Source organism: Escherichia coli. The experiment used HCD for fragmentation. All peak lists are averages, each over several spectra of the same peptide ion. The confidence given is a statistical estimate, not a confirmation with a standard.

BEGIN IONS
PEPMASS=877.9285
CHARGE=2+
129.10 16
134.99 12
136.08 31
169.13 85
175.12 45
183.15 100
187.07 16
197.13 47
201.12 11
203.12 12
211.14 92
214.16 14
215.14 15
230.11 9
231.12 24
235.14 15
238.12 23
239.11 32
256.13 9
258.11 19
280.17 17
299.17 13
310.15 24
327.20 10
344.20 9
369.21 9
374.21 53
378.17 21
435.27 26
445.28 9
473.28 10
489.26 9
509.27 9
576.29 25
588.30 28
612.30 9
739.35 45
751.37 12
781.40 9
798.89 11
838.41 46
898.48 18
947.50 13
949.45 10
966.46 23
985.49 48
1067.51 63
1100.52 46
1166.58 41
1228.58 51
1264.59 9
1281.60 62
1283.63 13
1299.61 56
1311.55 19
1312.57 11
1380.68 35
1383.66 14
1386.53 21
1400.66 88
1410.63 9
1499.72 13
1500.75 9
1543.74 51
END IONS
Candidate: GTPVTAQDFVYSWQR
Confidence: confident, 99%
Modifications: none
Chemical formula: C80H115N21O24
Theoretical neutral mass: 1753.8424 Da
Backbone bonds with an ion: 11 of 14
Order taken from the database: G1-T2, F9-V10, W13-Q14
Annotated peaks: 1400.66 y(11), 1281.60 y(10)-H2O, 1299.61 y(10), 1228.58 y(9), 985.49 y(7), 1100.52 y(8), 739.35 y(5), 175.12 y(1), 136.08 immonium Y, 576.29 y(4), 238.12 b(3)-H2O, 1499.72 y(12), 798.89 y(13)++, 369.21 internal PVTA, 489.26 y(3), 509.27 b(6)-H2O, 256.13 b(3), 612.30 internal PVTAQD